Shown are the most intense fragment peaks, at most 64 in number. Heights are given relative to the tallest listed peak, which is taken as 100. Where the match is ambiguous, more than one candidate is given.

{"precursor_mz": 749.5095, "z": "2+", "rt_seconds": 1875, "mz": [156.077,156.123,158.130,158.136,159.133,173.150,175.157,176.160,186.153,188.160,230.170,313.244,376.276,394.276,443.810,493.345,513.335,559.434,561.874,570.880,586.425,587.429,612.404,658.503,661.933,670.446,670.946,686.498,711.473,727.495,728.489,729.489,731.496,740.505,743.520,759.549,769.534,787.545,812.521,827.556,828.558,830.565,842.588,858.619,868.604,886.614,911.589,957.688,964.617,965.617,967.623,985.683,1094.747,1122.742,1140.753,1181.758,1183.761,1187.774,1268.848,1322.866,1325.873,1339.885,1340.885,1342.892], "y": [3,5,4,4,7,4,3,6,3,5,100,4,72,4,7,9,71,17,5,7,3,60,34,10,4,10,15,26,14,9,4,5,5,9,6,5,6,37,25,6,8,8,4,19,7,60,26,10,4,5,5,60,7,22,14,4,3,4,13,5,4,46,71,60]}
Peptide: (tmt)-K(tmt)VTVVHK(tmt) (confident)
Chemical formula: C61[13C]12H127N14[15N]3O15 | Bonds covered: 6 of 6 | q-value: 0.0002 | Protein match: Probable isocitrate dehydrogenase [NAD] subunit alpha, mitochondrial (Idh3a, Q9VWH4) | Protein positions: 210-216 | Neutral mass: 1497.004 Da
Labelled peaks: 230.170 is tag ion, 376.276 is y1, 443.810 is b4++, 493.345 is b5++, 513.335 is y2, 559.434 is a1, 561.874 is b6++, 587.429 is b1, 612.404 is y3, 658.503 is a2, 686.498 is b2, 711.473 is y4, 740.505 is parent-H2O++, 759.549 is a3, 769.534 is b3-H2O, 787.545 is b3, 812.521 is y5, 858.619 is a4, 868.604 is b4-H2O, 886.614 is b4, 911.589 is y6, 957.688 is a5, 985.683 is b5, 1094.747 is a6, 1122.742 is b6

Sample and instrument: The sample was prepared from Drosophila melanogaster. The proteins underwent trypsin digestion. For these measurements the instrument was Orbitrap Fusion and fragmentation was done by HCD.